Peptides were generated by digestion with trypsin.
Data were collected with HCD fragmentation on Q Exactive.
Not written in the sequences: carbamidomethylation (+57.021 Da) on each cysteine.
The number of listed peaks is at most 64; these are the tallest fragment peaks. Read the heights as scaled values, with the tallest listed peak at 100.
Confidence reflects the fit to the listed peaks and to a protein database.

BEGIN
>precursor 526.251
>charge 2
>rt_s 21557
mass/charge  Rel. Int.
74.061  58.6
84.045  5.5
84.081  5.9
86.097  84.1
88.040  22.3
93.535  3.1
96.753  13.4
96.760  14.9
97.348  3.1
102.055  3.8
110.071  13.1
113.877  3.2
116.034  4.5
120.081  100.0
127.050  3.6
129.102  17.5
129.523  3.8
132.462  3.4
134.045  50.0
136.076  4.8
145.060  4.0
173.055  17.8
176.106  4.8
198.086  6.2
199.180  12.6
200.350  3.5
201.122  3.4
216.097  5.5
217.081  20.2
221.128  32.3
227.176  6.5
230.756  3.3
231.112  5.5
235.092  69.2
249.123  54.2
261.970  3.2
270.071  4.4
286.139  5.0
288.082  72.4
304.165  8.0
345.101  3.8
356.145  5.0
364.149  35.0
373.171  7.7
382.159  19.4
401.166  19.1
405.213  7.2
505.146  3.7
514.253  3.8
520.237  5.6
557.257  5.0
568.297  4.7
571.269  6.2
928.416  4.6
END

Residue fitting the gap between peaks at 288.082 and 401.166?
The separation is 113.084, consistent with leucine or isoleucine (L/I) at residue mass 113.084.

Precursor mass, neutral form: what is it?
The value is 1050.487 Da, the product of (m/z − 1.00728) and 2.

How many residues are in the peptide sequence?
Residues: 10.

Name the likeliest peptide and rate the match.
DGDLLGVFTD
P(correct): 0.99

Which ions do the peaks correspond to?
120.08 (imm F) | 86.10 (imm L/I) | 288.08 (b3) | 235.09 (y2) | 74.06 (imm T) | 249.12 (int(FT)) | 134.05 (y1) | 364.15 (y3-H2O) | 221.13 (int(FT-CO)) | 88.04 (a1) | 217.08 (y2-H2O) | 382.16 (y3) | 401.17 (b4) | 173.06 (b2) | 199.18 (int(LL-CO)) | 304.17 (int(GVF)) | 373.17 (a4) | 405.21 (int(GVFT)) | 227.18 (int(LL)) | 571.27 (b6) | 520.24 (y5-H2O) | 231.11 (int(FT-H2O)) | 286.14 (int(GDL)) | 116.03 (y1-H2O) | 270.07 (b3-H2O) | 145.06 (a2) | 514.25 (b5)